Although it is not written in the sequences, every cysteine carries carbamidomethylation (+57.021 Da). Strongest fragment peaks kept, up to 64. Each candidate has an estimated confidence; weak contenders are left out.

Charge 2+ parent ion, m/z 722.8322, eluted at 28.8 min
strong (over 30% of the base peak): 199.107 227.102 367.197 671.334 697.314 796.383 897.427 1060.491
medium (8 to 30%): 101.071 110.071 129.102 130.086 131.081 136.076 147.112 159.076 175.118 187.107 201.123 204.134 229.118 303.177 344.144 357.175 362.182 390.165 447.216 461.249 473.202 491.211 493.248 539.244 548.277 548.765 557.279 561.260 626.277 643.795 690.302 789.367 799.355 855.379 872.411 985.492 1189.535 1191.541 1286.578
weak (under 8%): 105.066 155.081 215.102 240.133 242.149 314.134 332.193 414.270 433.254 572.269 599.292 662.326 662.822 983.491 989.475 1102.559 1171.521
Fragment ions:
y1 +K: 147.112
y2 +G: 204.134
y3 +Y: 367.197
y5 +GD: 539.244
y6 +S: 626.277
y7 +A: 697.314
y8 +V: 796.383
y9 +T: 897.427
y10 +Y: 1060.491
y11 +E: 1189.535
y12 +P: 1286.578
y12^2+: 643.795
b2 +AS: 159.076
y1-H2O: 129.102
y1-NH3: 130.086
y2-NH3: 187.107
y11-H2O: 1171.521
a2: 131.081
internal-SPE: 314.134
internal-PEY: 390.165
internal-PEYT: 491.211
Y immonium: 136.076
Possible identities: {"ASPEYTVASGDYGK": 0.99}
Modified residues: none
Theoretical neutral mass: 1443.6518 Da
Precursor mass error: -1.3 ppm
Bond coverage: 11 of 13
From protein: Protocadherin-like protein (LOC116305383, A0A6P8IZC5)
Precursor neutral mass: 1443.650 Da
Termini: one end was not made by the enzyme

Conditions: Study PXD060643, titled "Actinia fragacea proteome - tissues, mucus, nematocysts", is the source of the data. Source species: Actinia fragacea. Recorded for this sample: extract: SDT buffer protein extract, trypsin digest. The digest was prepared with trypsin. Run on Q Exactive HF.